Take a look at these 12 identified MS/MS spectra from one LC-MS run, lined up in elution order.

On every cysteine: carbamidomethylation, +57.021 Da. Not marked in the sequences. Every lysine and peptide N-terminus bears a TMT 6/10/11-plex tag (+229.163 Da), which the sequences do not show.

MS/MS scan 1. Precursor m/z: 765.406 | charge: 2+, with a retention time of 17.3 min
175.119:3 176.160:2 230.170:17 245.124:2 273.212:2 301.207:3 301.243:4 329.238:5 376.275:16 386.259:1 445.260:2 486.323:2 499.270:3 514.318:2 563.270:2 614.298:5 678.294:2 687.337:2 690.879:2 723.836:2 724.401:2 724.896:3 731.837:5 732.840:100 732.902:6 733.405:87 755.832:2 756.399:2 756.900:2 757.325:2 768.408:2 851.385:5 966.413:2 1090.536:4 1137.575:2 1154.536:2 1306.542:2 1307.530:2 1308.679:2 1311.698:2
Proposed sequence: VGQM[+15.9949]TNYDK (0.90)
Calculated monoisotopic mass: 1528.7961 Da; Matched intensity: 47%; Neutral mass: 1528.797 Da; Order taken from the database: M4-T5, N6-D8
Marked peaks: 733.405 (prec-CH4SO++), 230.170 (cleaved tag), 376.275 (y1), 329.238 (b1), 301.243 (a1), 1090.536 (b8-CH4SO), 514.318 (b3), 1137.575 (y8-CH4SO), 1154.536 (b8), 486.323 (a3), 756.900 (prec-H2O++ isotope), 756.399 (prec-H2O++), 768.408 (y4), 386.259 (b2)

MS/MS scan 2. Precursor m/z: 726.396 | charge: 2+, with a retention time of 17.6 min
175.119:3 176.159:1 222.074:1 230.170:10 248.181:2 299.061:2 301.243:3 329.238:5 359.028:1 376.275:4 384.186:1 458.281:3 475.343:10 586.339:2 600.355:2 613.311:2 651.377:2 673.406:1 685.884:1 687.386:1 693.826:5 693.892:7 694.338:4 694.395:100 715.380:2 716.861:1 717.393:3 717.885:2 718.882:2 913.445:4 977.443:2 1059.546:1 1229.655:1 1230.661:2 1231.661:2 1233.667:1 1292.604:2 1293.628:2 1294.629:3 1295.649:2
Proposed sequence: VEQEM[+15.9949]DVK (0.99)
Calculated monoisotopic mass: 1450.7743 Da; Matched intensity: 73%; Neutral mass: 1450.777 Da; Order taken from the database: M5-D6
Marked peaks: 694.395 (prec-CH4SO++), 475.343 (y2), 230.170 (cleaved tag), 329.238 (b1), 913.445 (b6-CH4SO), 376.275 (y1), 458.281 (b2), 301.243 (a1), 717.393 (prec-H2O++), 977.443 (b6), 715.380 (b4), 717.885 (prec-NH3++), 586.339 (b3), 1059.546 (y7-CH4SO), 673.406 (y4-CH4SO), 687.386 (a4)

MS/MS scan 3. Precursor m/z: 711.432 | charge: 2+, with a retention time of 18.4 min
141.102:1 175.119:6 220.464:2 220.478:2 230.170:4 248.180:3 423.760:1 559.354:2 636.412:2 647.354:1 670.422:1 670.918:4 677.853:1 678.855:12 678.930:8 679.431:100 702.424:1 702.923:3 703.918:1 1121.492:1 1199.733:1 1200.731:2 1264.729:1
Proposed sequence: KM[+15.9949]EAILSR (0.90)
Calculated monoisotopic mass: 1420.8478 Da; Matched intensity: 72%; Neutral mass: 1420.849 Da; Order taken from the database: K1-E3, A4-S7
Marked peaks: 679.431 (prec-CH4SO++), 175.119 (y1), 230.170 (cleaved tag), 702.923 (prec-NH3++), 559.354 (y5), 702.424 (prec-H2O++)

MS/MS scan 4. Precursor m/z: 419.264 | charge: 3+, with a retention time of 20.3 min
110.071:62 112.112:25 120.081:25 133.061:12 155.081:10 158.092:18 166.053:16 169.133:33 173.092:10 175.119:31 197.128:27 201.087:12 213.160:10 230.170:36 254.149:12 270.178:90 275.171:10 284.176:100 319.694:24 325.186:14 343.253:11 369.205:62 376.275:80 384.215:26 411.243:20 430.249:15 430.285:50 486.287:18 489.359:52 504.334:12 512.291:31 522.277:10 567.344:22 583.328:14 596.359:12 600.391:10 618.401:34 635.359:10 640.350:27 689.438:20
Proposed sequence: LSHAELK (0.95) or SLHAELK (0.05)
The fragments do not clearly separate these candidates.
Calculated monoisotopic mass: 1254.7702 Da; Matched intensity: 50%; Neutral mass: 1254.770 Da; Order taken from the database: none
Marked peaks under the best match: 284.176 (b3++), 376.275 (y1), 110.071 (imm H), 489.359 (y2), 430.285 (b2), 230.170 (cleaved tag), 618.401 (y3), 384.215 (b5++), 319.694 (b4++), 567.344 (b3), 689.438 (y4), 201.087 (int AE), 343.253 (b1), 600.391 (y3-H2O), 173.092 (int AE-CO), 275.171 (b3-H2O++)

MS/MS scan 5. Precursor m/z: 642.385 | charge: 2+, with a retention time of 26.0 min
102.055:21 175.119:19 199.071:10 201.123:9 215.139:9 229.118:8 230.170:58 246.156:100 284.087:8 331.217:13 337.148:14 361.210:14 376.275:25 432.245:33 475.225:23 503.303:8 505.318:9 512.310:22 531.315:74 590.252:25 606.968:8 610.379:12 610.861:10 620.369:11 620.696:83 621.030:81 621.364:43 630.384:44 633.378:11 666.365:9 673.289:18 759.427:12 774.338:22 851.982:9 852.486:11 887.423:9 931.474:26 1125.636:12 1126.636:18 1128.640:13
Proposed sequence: TTAYLEK (0.90)
Calculated monoisotopic mass: 1282.7538 Da; Matched intensity: 16%; Neutral mass: 1282.755 Da; Order taken from the database: T2-A3
Marked peaks: 230.170 (cleaved tag), 376.275 (y1), 102.055 (imm E), 331.217 (b1), 633.378 (prec-H2O++), 666.365 (b4), 505.318 (y2), 503.303 (b3)

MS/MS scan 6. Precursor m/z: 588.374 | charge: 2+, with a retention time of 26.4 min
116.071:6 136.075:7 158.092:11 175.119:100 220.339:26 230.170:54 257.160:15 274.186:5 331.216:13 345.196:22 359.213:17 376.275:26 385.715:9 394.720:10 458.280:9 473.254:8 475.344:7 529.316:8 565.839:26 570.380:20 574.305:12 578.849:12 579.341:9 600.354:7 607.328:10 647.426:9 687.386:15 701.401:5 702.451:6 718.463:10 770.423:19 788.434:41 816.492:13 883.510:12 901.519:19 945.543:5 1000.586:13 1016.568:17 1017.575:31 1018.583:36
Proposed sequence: DIAATVK (0.90)
Calculated monoisotopic mass: 1174.7327 Da; Matched intensity: 23%; Neutral mass: 1174.733 Da; Order taken from the database: none
Marked peaks: 230.170 (cleaved tag), 376.275 (y1), 345.196 (b1), 718.463 (y5), 458.280 (b2), 647.426 (y4), 529.316 (b3), 475.344 (y2), 600.354 (b4), 701.401 (b5)

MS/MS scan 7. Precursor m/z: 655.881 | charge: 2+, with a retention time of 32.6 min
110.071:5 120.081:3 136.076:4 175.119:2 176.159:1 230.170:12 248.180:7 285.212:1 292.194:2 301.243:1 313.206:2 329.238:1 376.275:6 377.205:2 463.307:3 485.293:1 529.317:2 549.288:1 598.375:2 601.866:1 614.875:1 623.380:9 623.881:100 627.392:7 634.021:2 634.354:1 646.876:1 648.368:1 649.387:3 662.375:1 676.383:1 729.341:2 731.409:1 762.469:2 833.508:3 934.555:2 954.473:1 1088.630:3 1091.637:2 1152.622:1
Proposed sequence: M[+15.9949]TALWSK (0.90)
Calculated monoisotopic mass: 1309.7470 Da; Matched intensity: 68%; Neutral mass: 1309.747 Da; Order taken from the database: none
Marked peaks: 623.881 (prec-CH4SO++), 230.170 (cleaved tag), 376.275 (y1), 649.387 (y3), 463.307 (y2), 833.508 (y5), 598.375 (b4-CH4SO), 934.555 (y6), 377.205 (b1), 762.469 (y4), 485.293 (b3-CH4SO), 646.876 (prec-H2O++), 662.375 (b4), 549.288 (b3)

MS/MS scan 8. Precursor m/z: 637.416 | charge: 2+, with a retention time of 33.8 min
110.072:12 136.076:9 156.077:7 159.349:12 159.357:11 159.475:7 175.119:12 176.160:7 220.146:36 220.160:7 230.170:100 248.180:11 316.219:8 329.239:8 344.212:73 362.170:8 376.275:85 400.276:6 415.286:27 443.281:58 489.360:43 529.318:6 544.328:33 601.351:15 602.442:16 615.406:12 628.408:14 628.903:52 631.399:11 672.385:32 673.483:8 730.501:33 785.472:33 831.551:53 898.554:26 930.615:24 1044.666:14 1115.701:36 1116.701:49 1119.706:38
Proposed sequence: NVTGAILK (0.99)
Calculated monoisotopic mass: 1272.8171 Da; Matched intensity: 70%; Neutral mass: 1272.817 Da; Order taken from the database: none
Marked peaks: 230.170 (cleaved tag), 376.275 (y1), 344.212 (b1), 443.281 (b2), 831.551 (y6), 628.903 (prec-NH3++), 489.360 (y2), 730.501 (y5), 785.472 (b6), 544.328 (b3), 672.385 (b5), 415.286 (a2), 898.554 (b7), 930.615 (y7), 602.442 (y3), 601.351 (b4), 628.408 (prec-H2O++), 316.219 (a1), 673.483 (y4)

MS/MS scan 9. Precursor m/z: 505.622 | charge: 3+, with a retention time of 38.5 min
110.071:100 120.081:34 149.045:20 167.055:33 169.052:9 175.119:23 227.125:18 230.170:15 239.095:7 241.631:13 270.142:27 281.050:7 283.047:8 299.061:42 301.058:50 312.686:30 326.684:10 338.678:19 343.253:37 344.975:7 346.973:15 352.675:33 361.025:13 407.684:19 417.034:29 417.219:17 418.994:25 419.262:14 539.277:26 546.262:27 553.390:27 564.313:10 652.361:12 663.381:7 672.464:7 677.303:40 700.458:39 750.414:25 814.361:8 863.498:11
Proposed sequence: DHGIISVEFIR (0.99)
Calculated monoisotopic mass: 1513.8456 Da; Matched intensity: 34%; Neutral mass: 1513.844 Da; Order taken from the database: D1-H2, E8-I10
Marked peaks: 110.071 (imm H), 120.081 (imm F), 270.142 (b3++), 539.277 (b3), 750.414 (y6), 175.119 (y1), 230.170 (cleaved tag), 241.631 (b2++), 652.361 (b4), 863.498 (y7), 326.684 (b4++), 564.313 (y4), 663.381 (y5)
Likely interfering peptide: IPIFHMEAGNR, 3+, precursor 505.28. Ions: 417.219 (y4), 546.262 (y5), 553.390 (b3), 677.303 (y6), 700.458 (b4), 814.361 (y7)

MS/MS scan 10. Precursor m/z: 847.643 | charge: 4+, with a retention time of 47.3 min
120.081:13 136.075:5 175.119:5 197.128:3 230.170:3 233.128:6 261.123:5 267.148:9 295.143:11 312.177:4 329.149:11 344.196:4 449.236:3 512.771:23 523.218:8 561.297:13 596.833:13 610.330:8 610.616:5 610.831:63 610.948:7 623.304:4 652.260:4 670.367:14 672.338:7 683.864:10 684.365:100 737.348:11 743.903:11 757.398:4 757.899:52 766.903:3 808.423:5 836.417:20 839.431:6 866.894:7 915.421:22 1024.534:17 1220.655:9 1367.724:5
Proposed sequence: FMDNVPYFDEAPPAGGGFDNYELYHHR (0.90)
Calculated monoisotopic mass: 3386.5294 Da; Matched intensity: 21%; Neutral mass: 3386.543 Da; Order taken from the database: F1-D3, P6-A11, P13-Y24
Marked peaks: 915.421 (y16++), 836.417 (b5), 120.081 (imm F), 737.348 (b4), 610.948 (y16+++ isotope), 866.894 (y15++), 175.119 (y1), 610.616 (y16+++), 136.075 (imm Y), 808.423 (a5), 623.304 (b3), 312.177 (y2), 449.236 (y3), 230.170 (cleaved tag)

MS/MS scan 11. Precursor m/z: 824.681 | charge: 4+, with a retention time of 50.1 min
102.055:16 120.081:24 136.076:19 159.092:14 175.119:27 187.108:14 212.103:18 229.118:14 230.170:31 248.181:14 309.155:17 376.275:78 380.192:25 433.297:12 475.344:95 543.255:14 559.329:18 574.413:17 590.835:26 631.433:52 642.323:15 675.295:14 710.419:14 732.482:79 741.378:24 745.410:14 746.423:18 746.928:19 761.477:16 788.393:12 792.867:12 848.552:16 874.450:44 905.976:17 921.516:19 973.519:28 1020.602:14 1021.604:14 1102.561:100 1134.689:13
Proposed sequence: ISWEEVEPPNAYVASM[+15.9949]SNNSITGVVK (0.90)
Calculated monoisotopic mass: 3294.6848 Da; Matched intensity: 66%; Neutral mass: 3294.695 Da; Order taken from the database: I1-E4, P8-I21
Marked peaks: 1102.561 (b7), 475.344 (y2), 732.482 (y5), 376.275 (y1), 631.433 (y4), 874.450 (b5), 230.170 (cleaved tag), 973.519 (b6), 380.192 (int PPNA), 136.076 (imm Y), 212.103 (int PN), 574.413 (y3), 309.155 (int PPN), 102.055 (imm E), 642.323 (int PPNAYV), 229.118 (int EV), 543.255 (int PPNAY), 159.092 (imm W), 745.410 (b4)

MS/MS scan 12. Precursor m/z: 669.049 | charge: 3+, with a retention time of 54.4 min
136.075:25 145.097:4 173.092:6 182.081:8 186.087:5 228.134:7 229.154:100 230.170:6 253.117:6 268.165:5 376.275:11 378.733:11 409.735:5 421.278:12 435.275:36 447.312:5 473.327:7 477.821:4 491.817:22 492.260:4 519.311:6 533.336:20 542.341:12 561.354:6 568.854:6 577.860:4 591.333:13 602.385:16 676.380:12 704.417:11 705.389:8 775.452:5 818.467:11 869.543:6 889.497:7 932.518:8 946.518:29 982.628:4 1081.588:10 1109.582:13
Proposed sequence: AFAWLNLGQVDNAK (0.90)
Calculated monoisotopic mass: 2004.1198 Da; Matched intensity: 16%; Neutral mass: 2004.125 Da; Order taken from the database: A1-A3, L7-Q9
Marked peaks: 676.380 (y4), 376.275 (y1), 818.467 (b5), 932.518 (b6), 705.389 (b4), 230.170 (cleaved tag), 561.354 (y3), 519.311 (b3), 447.312 (y2), 775.452 (y5)

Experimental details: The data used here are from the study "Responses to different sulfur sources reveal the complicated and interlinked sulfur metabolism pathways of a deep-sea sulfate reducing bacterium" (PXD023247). The origin of the sample is Oceanidesulfovibrio marinus. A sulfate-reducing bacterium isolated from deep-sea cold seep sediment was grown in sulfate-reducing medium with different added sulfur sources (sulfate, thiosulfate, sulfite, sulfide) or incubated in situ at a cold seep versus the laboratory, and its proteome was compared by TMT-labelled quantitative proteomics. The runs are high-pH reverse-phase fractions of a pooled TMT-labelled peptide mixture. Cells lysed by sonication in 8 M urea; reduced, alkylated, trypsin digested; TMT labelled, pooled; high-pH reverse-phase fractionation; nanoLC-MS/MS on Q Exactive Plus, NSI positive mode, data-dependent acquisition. Conditions of this sample: run type: fraction series; strain: CS1; material: cells. The proteins underwent trypsin digestion. Instrument: Q Exactive Plus (fragmentation by HCD).